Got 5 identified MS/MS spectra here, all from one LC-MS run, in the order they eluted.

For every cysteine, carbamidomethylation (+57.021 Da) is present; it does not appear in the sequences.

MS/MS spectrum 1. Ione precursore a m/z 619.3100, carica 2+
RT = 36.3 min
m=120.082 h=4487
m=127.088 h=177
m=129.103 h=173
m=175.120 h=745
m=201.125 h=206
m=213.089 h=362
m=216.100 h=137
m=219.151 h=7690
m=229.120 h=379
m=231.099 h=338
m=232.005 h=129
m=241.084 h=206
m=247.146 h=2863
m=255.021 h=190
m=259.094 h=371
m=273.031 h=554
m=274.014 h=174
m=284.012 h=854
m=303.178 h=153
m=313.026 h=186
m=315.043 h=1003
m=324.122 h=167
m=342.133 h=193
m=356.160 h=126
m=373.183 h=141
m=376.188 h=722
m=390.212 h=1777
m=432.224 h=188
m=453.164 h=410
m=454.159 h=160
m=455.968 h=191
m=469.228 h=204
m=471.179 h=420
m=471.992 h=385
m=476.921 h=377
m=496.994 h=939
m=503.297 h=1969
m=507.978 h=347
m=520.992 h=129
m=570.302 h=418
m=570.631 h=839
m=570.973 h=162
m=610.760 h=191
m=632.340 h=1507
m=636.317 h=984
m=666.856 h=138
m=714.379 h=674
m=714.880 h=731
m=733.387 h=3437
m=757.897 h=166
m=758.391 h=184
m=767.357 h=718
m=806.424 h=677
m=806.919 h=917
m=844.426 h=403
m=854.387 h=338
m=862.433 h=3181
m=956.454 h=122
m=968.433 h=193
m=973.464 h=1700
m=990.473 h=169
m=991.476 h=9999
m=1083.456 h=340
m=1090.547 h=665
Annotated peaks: 175.12 (y1 +R); 303.18 (y2 +Q); 390.21 (y3 +S); 503.30 (y4 +L); 632.34 (y5 +E); 733.39 (y6 +T); 862.43 (y7 +E); 991.48 (y8 +Q[Deamidated]); 1090.55 (y9 +V); 247.15 (b2 +FV); 376.19 (b3 +Q[Deamidated]); 373.18 (y3-NH3); 844.43 (y7-H2O); 973.46 (y8-H2O); 219.15 (a2); 201.13 (int. LS); 213.09 (int. ET-H2O); 216.10 (int. SQ); 229.12 (int. VQ[Deamidated]); 231.10 (int. ET); 241.08 (int. Q[Deamidated]E-H2O); 259.09 (int. Q[Deamidated]E); 120.08 (imm. F)
Candidate: FVQ[Deamidated]ETELSQR (confident, 99%)

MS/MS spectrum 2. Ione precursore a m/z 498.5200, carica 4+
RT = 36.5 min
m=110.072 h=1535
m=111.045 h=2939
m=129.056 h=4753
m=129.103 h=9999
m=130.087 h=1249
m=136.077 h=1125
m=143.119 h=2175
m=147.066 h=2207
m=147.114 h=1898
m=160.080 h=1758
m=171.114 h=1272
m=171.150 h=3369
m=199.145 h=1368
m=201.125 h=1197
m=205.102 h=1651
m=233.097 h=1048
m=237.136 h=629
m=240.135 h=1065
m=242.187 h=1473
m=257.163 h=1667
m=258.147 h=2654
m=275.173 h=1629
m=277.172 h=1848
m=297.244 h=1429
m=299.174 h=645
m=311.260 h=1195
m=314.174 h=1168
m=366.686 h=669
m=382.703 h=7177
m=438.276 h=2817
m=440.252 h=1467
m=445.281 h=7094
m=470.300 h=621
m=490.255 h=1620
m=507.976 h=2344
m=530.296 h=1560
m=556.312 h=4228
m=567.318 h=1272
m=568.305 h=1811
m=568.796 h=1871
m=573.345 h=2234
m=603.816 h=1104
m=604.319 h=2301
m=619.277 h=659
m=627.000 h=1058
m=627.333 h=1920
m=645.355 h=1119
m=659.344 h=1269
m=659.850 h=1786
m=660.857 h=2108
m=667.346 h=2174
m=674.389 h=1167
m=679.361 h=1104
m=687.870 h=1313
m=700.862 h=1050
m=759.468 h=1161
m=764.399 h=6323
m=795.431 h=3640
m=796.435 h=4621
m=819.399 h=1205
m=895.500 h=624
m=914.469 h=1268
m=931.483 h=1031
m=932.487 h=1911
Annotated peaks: 147.11 (y1 +K); 275.17 (y2 +Q); 445.28 (y4 +GL); 573.35 (y5 +Q); 674.39 (y6 +T); 931.48 (y8 +QE); 530.30 (y9(2+) +K); 687.87 (y12(2+) +DSL); 242.19 (b2 +LK); 470.30 (b4 +EV); 366.69 (b6(2+) +M[Oxidation]D); 819.40 (b7 +S); 932.49 (b8 +L); 659.34 (b11(2+) +KQE); 129.10 (y1-H2O); 130.09 (y1-NH3); 257.16 (y2-H2O); 258.15 (y2-NH3); 556.31 (y5-NH3); 679.36 (y12-NH3(2+)); 914.47 (b8-H2O); 700.86 (b12-H2O(2+)); 299.17 (int. QGL); 659.85 (b11(2+)+i)
Candidate: LKEVM[Oxidation]DSLKQETQGLQK (confident, 99%)

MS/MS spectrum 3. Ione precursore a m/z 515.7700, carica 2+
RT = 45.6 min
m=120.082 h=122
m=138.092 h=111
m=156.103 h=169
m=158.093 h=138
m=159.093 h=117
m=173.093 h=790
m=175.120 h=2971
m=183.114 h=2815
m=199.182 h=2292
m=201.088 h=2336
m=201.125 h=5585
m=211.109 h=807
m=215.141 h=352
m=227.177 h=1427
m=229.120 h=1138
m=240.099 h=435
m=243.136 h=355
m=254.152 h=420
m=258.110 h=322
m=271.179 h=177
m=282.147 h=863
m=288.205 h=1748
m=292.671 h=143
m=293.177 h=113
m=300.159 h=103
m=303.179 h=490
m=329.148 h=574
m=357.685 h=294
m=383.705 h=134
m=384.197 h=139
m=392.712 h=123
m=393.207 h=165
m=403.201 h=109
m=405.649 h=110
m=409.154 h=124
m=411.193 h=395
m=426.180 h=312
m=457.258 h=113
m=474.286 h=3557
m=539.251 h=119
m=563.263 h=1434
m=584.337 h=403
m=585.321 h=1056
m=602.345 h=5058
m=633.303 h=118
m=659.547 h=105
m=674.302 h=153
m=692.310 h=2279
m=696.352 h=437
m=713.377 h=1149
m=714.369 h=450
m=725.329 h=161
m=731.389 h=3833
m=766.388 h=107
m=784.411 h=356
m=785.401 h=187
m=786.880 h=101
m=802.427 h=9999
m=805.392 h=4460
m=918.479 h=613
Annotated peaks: 175.12 (y1 +R); 288.21 (y2 +L); 474.29 (y3 +W); 602.35 (y4 +Q); 731.39 (y5 +E); 802.43 (y6 +A); 229.12 (b2 +EV); 300.16 (b3 +A); 158.09 (y1-NH3); 271.18 (y2-NH3); 457.26 (y3-NH3); 584.34 (y4-H2O); 585.32 (y4-NH3); 713.38 (y5-H2O); 714.37 (y5-NH3); 357.69 (y5-NH3(2+)); 784.41 (y6-H2O); 785.40 (y6-NH3); 392.71 (y6-H2O(2+)); 393.21 (y6-NH3(2+)); 211.11 (b2-H2O); 282.15 (b3-H2O); 411.19 (b4-H2O); 539.25 (b5-H2O); 725.33 (b6-H2O); 201.13 (a2); 173.09 (int. AE-CO); 201.09 (int. AE); 240.10 (int. EQ-H2O); 258.11 (int. EQ); 329.15 (int. AEQ); 159.09 (imm. W)
Candidate: EVAEQWLR (probable, 90%)

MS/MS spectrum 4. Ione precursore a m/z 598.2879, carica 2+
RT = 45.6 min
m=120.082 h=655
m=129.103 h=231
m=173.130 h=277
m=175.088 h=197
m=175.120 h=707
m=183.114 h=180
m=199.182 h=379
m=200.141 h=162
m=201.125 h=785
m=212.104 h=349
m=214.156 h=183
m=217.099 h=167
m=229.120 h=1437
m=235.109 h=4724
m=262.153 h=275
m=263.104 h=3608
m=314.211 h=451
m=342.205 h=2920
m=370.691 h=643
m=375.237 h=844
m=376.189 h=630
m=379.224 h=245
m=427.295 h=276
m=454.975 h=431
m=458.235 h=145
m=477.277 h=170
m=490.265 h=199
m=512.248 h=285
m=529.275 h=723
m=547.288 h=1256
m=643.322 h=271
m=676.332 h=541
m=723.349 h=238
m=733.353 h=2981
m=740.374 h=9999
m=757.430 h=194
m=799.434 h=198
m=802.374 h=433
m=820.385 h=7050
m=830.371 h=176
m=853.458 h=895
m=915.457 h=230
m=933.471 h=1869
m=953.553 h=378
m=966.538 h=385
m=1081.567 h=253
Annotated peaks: 175.12 (y1 +R); 262.15 (y2 +S); 375.24 (y3 +L); 490.27 (y4 +D); 547.29 (y5 +G); 676.33 (y6 +E); 733.35 (y7 +G); 820.39 (y8 +S); 933.47 (y9 +L); 263.10 (b2 +DF); 376.19 (b3 +L); 529.28 (y5-H2O); 802.37 (y8-H2O); 915.46 (y9-H2O); 458.24 (y9-H2O(2+)); 235.11 (a2); 173.13 (int. LS-CO); 183.11 (int. LS-H2O); 201.13 (int. LS); 229.12 (int. DL); 120.08 (imm. F)
Candidate: DFLSGEGDLSR (confident, 99%)

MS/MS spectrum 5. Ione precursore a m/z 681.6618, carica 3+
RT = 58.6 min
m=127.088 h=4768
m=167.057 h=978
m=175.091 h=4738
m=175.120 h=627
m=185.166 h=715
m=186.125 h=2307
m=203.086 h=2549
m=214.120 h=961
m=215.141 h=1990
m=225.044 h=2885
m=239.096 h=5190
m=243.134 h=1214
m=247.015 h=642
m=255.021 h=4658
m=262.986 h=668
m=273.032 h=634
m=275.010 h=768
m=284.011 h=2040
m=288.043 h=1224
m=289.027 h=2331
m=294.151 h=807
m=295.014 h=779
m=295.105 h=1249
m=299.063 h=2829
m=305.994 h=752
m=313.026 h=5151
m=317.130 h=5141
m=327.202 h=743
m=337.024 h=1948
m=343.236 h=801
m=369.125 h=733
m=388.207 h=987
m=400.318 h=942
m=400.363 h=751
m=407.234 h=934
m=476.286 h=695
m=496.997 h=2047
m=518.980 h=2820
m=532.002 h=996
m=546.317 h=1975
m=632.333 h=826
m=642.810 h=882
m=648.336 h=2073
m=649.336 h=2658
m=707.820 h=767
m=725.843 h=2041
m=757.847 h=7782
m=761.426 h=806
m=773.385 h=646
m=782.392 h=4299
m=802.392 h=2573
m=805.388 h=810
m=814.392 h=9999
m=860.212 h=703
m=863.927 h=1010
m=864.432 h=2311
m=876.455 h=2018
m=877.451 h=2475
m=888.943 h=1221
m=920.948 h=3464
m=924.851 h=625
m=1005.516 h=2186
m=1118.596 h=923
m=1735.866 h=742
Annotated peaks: 294.15 (y2 +M[Oxidation]K); 407.23 (y3 +L); 642.81 (y10(2+)); 757.85 (y12(2+) +TE); 814.39 (y13(2+) +L); 863.93 (y14(2+) +V); 920.95 (y15(2+) +N); 203.09 (b2 +AM); 317.13 (b3 +N); 343.24 (y3-CH4SO); 782.39 (y13-CH4SO(2+)); 805.39 (y13-H2O(2+)); 888.94 (y15-CH4SO(2+)); 175.09 (a2)
Candidate: AMNVLTEAEERYNDLM[Oxidation]K (probable, 90%)

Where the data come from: The sample under study is from Homo sapiens. Digestion: trypsin. For these spectra the fragmentation method was HCD.